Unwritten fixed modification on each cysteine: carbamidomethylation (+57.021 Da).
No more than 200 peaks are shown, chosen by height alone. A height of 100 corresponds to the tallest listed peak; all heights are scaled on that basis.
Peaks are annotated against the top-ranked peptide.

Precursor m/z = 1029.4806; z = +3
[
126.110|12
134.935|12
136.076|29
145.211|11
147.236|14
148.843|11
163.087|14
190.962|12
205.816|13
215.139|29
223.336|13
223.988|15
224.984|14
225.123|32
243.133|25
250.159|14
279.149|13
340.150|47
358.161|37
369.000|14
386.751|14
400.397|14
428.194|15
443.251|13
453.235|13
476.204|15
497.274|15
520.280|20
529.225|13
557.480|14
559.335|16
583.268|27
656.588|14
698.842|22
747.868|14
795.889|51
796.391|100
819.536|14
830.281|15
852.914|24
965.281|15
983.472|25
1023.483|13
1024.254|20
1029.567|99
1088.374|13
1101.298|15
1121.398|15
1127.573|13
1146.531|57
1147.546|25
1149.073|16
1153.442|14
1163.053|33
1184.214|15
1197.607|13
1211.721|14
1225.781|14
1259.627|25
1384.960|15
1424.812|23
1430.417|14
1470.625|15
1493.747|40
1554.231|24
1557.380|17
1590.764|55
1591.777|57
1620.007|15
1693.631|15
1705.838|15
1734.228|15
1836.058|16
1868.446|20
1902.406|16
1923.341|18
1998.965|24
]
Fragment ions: immonium Y 136.076, a(2) 215.139, b(2)-H2O 225.123, b(2) 243.133, b(3)-H2O 340.150, b(3) 358.161, b(4)-H2O 453.235, y(4) 583.268, y(11)++ 698.842, y(13)++ 795.889, y(14)++ 852.914, y(8) 983.472, parent-H2O+++ 1023.483, y(9) 1146.531, y(20)++ 1163.053, y(10) 1259.627, y(12) 1493.747, y(13) 1590.764, y(13) isotope 1591.777
Top hit: EIDLYQGAAQ[Deamidated]YENPPHIYALTDNMYR
How sure: low
Runners-up: EIDLYQ[Deamidated]GAAQYENPPHIYALTDNMYR (very low); EIDLYQGAAQYEN[Deamidated]PPHIYALTDNMYR (very low); EIDLYQGAAQYENPPHIYALTDNMYR selected as M+1 (very low)
Protein match: Unconventional myosin-If (MYO1F, O00160)
Neutral mass: 3085.420 Da

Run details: Organism(s): Homo sapiens. Conditions of this sample: clinical group: histologically normal; time: adult; material: CD8+ T cells; extract: SDS-PAGE gel protein fractionation; method: gel fractionation, LTQ Orbitrap Elite; fraction: 20. For digestion, trypsin was used. The fragments were produced by HCD.